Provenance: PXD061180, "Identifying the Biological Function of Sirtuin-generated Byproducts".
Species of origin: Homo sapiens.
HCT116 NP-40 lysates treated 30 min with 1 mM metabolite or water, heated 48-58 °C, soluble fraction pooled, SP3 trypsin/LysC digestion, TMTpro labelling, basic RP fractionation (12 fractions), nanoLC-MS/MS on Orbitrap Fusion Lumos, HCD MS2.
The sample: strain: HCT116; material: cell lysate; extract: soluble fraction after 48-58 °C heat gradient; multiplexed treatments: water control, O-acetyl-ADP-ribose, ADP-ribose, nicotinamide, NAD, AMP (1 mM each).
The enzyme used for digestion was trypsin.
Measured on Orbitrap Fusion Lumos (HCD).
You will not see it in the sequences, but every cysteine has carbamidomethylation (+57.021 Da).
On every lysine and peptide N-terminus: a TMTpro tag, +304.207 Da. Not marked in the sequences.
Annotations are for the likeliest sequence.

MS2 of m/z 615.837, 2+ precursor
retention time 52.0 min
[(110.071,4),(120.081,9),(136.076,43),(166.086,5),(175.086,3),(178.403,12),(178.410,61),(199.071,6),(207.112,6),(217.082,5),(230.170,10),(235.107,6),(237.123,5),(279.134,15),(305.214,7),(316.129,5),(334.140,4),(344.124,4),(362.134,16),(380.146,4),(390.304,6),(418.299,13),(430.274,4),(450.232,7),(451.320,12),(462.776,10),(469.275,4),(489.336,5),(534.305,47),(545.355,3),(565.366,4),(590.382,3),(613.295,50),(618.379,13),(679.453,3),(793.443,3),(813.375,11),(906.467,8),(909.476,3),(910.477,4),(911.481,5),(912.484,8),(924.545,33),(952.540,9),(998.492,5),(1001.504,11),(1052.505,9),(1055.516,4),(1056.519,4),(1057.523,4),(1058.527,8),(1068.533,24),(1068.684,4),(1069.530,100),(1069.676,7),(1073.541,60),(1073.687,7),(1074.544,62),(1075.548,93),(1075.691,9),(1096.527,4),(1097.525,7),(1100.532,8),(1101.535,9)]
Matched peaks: 305.214 cleaved tag; 390.304 a1; 418.299 b1; 489.336 b2; 590.382 a3; 613.295 y5; 618.379 b3; 813.375 y7
Candidate sequences:
- IAEEDPPR - leaning